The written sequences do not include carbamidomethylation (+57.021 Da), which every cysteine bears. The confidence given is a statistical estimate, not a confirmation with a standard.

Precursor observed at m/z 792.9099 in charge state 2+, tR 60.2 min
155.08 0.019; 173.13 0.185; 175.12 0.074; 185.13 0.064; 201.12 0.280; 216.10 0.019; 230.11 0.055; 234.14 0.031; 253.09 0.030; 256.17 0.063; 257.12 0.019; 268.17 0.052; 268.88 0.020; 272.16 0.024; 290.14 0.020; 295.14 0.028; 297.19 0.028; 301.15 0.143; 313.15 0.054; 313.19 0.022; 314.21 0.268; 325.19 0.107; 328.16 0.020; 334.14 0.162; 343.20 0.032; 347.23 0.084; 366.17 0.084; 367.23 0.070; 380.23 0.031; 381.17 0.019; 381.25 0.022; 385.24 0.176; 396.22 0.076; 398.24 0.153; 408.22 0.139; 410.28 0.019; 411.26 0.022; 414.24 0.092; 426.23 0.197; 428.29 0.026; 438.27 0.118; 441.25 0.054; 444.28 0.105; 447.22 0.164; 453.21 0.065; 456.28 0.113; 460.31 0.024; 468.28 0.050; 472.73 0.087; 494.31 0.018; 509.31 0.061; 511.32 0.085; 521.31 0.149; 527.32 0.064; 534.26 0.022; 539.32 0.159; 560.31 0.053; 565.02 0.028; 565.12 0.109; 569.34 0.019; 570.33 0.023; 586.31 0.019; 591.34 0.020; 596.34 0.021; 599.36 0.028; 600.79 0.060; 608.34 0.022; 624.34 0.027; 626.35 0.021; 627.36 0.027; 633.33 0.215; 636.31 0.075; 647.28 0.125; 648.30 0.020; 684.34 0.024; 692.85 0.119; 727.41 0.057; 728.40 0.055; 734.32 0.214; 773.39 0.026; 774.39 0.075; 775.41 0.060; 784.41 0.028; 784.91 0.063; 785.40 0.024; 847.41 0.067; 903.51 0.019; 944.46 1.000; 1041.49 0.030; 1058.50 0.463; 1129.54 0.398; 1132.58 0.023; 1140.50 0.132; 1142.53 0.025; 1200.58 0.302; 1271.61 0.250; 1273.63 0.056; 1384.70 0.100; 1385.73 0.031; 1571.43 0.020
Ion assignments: 175.12 -> y1 +R; 290.14 -> y2 +D; 453.21 -> y3 +Y; 734.32 -> y6 +SGH; 847.41 -> y7 +I; 944.46 -> y8 +P; 472.73 -> y8++; 1058.50 -> y9 +N; 1129.54 -> y10 +A; 1200.58 -> y11 +A; 600.79 -> y11++; 1271.61 -> y12 +A; 636.31 -> y12++; 1384.70 -> y13 +L; 692.85 -> y13++; 201.12 -> b2 +SI; 314.21 -> b3 +L; 385.24 -> b4 +A; 456.28 -> b5 +A; 527.32 -> b6 +A; 684.34 -> y13-NH3++; 367.23 -> b4-H2O; 438.27 -> b5-H2O; 509.31 -> b6-H2O; 624.34 -> b7-NH3; 173.13 -> a2; 428.29 -> a5; 185.13 -> int. LA; 256.17 -> int. LAA; 257.12 -> int. AAN; 325.19 -> int. NPI; 328.16 -> int. AAAN; 396.22 -> int. ANPI
Call: SILAAANPISGHYDR
Probability: 99%
Monoisotopic mass: 1583.8056 Da
Mass error: -0.2 ppm
Explained intensity: 57%
Source protein: DNA replication licensing factor MCM6 (MCM6, Q14566)
Residues: 498-512
Measured neutral mass: 1583.805 Da
Stretches of unproven order: S1-I2, S10-H12

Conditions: The sample was taken from Homo sapiens. Recorded for this sample: strain: NB4; material: cells; medium: RPMI-1640; method: label-free nanoLC-MS/MS, Q Exactive, Top10 HCD. Fragmented by HCD.